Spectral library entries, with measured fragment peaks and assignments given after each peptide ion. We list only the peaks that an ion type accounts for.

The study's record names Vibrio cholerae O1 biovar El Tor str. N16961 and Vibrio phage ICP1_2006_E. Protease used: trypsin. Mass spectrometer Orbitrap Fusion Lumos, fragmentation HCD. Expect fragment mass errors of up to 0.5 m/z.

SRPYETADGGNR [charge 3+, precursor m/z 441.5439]
m/z 136.1 abundance 145 assignment Y immonium
m/z 145.1 abundance 184 assignment y2^2
m/z 157.1 abundance 58 assignment y1-H2O
m/z 175.1 abundance 281 assignment y1
m/z 244.1 abundance 346 assignment b2
m/z 272.1 abundance 151 assignment y2-NH3
m/z 289.1 abundance 75 assignment y2
m/z 329.1 abundance 80 assignment y3-NH3
m/z 341.1 abundance 73 assignment b3
m/z 346.1 abundance 147 assignment y3
m/z 386.1 abundance 140 assignment y4-NH3
m/z 403.1 abundance 999 assignment y4
m/z 404.1 abundance 165 assignment y4 13C
m/z 476.2 abundance 404 assignment a4
m/z 500.1 abundance 108 assignment y5-H2O
m/z 501.1 abundance 116 assignment y5-NH3
m/z 504.2 abundance 380 assignment b4
m/z 505.2 abundance 115 assignment b4 13C
m/z 518.1 abundance 648 assignment y5
m/z 519.1 abundance 151 assignment y5 13C
m/z 571.2 abundance 52 assignment y6-H2O
m/z 589.1 abundance 184 assignment y6
m/z 590.2 abundance 50 assignment y6 13C
m/z 605.2 abundance 431 assignment a5
m/z 633.2 abundance 461 assignment b5
m/z 634.2 abundance 134 assignment b5 13C
m/z 690.2 abundance 137 assignment y7
m/z 691.2 abundance 60 assignment y7 13C
m/z 716.2 abundance 289 assignment b6-H2O
m/z 717.1 abundance 109 assignment b6-H2O 13C
m/z 734.2 abundance 110 assignment b6
Match confidence: 0.99

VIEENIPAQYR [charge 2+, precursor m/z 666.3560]
m/z 136.0 abundance 72 assignment Y immonium
m/z 158.0 abundance 100 assignment y1-NH3
m/z 175.1 abundance 151 assignment y1
m/z 213.0 abundance 240 assignment b2
m/z 338.0 abundance 76 assignment y2
m/z 454.1 abundance 232 assignment b4-NH3
m/z 617.1 abundance 166 assignment y5-NH3 or y10^2
m/z 634.2 abundance 999 assignment y5
m/z 635.2 abundance 173 assignment y5 13C
m/z 747.3 abundance 166 assignment y6
m/z 861.3 abundance 232 assignment y7
m/z 973.4 abundance 74 assignment y8-NH3
m/z 990.3 abundance 216 assignment y8
m/z 991.4 abundance 77 assignment y8 13C
m/z 1101.5 abundance 74 assignment y9-H2O
m/z 1119.4 abundance 379 assignment y9
m/z 1120.4 abundance 120 assignment y9 13C
Match confidence: 0.99

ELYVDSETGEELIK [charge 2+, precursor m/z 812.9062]
m/z 129.1 abundance 76 assignment y1-H2O
m/z 136.0 abundance 999 assignment Y immonium
m/z 147.1 abundance 103 assignment y1
m/z 215.1 abundance 764 assignment a2
m/z 225.0 abundance 94 assignment b2-H2O
m/z 243.1 abundance 447 assignment b2
m/z 260.1 abundance 91 assignment y2
m/z 373.2 abundance 80 assignment y3
m/z 388.1 abundance 75 assignment b3-H2O
m/z 406.0 abundance 52 assignment b3
m/z 484.2 abundance 50 assignment y4-H2O
m/z 502.1 abundance 114 assignment y4
m/z 631.2 abundance 51 assignment y5
m/z 688.2 abundance 77 assignment y6
m/z 789.3 abundance 76 assignment y7
m/z 790.2 abundance 43 assignment y7 13C
m/z 1005.3 abundance 95 assignment y9
m/z 1120.4 abundance 131 assignment y10
m/z 1121.4 abundance 45 assignment y10 13C
m/z 1219.4 abundance 68 assignment y11
Match confidence: 0.99